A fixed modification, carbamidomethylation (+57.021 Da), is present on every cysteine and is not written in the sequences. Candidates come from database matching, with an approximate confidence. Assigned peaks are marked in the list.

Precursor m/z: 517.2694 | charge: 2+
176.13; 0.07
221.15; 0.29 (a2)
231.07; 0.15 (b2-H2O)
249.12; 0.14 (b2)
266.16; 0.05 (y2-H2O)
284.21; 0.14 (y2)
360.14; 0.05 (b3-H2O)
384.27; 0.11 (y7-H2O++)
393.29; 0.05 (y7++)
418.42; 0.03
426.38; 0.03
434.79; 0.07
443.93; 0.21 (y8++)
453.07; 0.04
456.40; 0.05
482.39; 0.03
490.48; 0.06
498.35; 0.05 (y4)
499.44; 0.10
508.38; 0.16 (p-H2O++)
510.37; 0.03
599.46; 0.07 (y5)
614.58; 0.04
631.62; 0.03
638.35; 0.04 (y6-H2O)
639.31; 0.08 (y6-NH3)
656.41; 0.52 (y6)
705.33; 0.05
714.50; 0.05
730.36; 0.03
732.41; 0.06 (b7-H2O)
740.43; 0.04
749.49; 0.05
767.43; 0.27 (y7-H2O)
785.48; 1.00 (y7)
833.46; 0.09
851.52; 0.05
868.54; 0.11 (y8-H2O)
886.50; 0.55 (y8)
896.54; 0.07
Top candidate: FTEGTTIHK
Match confidence: secure
Formula: C46H72N12O15
Monoisotopic mass: 1032.5240 Da
Mass error: +0.2 ppm
Cleavages seen: 6 of 8
Order taken from the database: T6-I7, H8-K9

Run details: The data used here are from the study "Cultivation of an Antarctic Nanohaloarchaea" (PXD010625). Experimental condition: run type: fraction series; organism: Candidatus Nanohaloarchaeum antarcticus with Halorubrum lacusprofundi (enrichment co-culture); material: cells (whole cell protein extract); extract: SDS-PAGE gel slice, in-gel trypsin digest; fraction: gel slice 95-175 kDa. Digestion protease: trypsin. Acquired on Orbitrap Fusion Lumos. Fragment masses are of low resolution, good to about 0.5 m/z.